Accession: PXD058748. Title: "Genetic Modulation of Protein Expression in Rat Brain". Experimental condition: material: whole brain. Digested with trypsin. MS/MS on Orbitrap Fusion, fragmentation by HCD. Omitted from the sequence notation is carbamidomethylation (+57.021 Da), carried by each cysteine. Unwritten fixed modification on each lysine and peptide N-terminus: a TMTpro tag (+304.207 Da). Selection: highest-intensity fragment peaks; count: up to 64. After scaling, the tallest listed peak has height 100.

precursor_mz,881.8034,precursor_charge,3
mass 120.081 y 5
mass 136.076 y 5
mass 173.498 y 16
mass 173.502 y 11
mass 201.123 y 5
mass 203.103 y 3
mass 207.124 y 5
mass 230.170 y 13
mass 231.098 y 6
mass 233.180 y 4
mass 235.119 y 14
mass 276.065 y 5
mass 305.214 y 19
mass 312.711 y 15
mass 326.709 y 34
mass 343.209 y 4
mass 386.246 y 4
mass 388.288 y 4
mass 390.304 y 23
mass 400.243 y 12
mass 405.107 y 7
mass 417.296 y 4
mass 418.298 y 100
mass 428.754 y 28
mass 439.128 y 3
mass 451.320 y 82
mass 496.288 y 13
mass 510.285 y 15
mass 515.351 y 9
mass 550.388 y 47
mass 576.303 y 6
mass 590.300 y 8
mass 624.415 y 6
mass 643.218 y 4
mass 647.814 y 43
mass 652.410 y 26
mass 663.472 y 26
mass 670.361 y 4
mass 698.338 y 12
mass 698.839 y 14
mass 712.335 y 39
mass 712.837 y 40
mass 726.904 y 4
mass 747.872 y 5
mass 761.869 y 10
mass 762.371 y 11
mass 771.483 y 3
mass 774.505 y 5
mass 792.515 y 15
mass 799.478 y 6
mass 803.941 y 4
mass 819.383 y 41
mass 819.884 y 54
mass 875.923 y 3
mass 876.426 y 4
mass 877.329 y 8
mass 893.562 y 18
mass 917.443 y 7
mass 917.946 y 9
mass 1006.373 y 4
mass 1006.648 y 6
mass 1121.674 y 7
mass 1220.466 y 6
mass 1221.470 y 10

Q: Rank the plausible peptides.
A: IPHFGYCDEVDLTELVK 99%

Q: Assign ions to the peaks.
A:
* 418.298 = b1
* 451.320 = y1
* 819.884 = b11++ isotope
* 550.388 = y2
* 647.814 = b8++
* 819.383 = b11++
* 712.837 = b9++ isotope
* 712.335 = b9++
* 326.709 = b3++
* 428.754 = b5++
* 652.410 = b3
* 663.472 = y3
* 390.304 = a1
* 305.214 = tag ion
* 893.562 = y5
* 510.285 = b6++
* 792.515 = y4
* 235.119 = int(PH)
* 400.243 = b4++
* 762.371 = b10++ isotope
* 761.869 = b10++
* 917.946 = b13-H2O++ isotope
* 515.351 = b2
* 590.300 = b7++
* 1121.674 = y7
* 405.107 = int(CDE)
* 917.443 = b13-H2O++
* 231.098 = int(TE)
* 1006.648 = y6
* 624.415 = a3
* 799.478 = b4
* 276.065 = int(CD)
* 774.505 = y4-H2O
* 136.076 = imm. Y
* 120.081 = imm. F
* 207.124 = int(PH-CO)
* 876.426 = b12++ isotope
* 771.483 = a4
* 439.128 = int(YCD)
* 875.923 = b12++
* 203.103 = int(TE-CO)

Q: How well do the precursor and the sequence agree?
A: A theoretical m/z of 881.8043 puts the error at -1.0 ppm.